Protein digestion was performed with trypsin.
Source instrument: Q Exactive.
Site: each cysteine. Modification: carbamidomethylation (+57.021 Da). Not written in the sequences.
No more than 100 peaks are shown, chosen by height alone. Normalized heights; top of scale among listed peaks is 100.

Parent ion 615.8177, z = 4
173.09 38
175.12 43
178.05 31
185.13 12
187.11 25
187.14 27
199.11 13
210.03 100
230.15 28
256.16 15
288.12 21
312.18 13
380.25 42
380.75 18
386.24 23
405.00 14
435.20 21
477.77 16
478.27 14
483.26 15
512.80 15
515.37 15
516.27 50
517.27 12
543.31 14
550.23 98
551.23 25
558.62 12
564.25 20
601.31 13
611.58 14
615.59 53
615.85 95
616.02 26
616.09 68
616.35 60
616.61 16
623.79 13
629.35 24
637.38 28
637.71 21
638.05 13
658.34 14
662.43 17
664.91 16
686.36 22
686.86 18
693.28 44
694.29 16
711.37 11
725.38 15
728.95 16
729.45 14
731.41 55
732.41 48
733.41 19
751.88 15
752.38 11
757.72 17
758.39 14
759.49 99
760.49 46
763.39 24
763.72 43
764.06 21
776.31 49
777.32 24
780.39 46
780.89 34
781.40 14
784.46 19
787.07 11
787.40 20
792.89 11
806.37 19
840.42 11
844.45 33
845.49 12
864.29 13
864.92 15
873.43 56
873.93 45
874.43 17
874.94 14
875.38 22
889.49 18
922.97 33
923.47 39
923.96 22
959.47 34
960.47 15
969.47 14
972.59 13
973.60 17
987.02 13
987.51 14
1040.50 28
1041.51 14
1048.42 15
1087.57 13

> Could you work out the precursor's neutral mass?
2459.242 Da, calculated as (m/z − 1.00728) × 4.

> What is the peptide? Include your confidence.
TADVTKVWGMGLNKDSQLGFHR
ID confidence: 99%

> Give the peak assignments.
y1	175.12
y2	312.18
y4	516.27
y5	629.35
y7	844.45
y8	959.47
y9	1087.57
y10++	601.31
y12++	686.36
y13++	751.88
y14++	780.39
y15++	873.43
y16++	922.97
y17++	987.02
y17+++	658.34
y20+++	763.39
y21+++	787.07
b2	173.09
b3	288.12
y15-NH3++	864.92
y4 isotope	517.27
y12++ isotope	686.86
y13++ isotope	752.38
y20+++ isotope	763.72
y20+++ 2nd isotope	764.06
y14++ isotope	780.89
y21+++ isotope	787.40
y15++ isotope	873.93
y15++ 2nd isotope	874.43
y15++ 3rd isotope	874.94
y16++ isotope	923.47
y16++ 2nd isotope	923.96
y8 isotope	960.47
y17++ isotope	987.51

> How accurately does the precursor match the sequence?
We calculate m/z 615.8168, so the error is +1.5 ppm.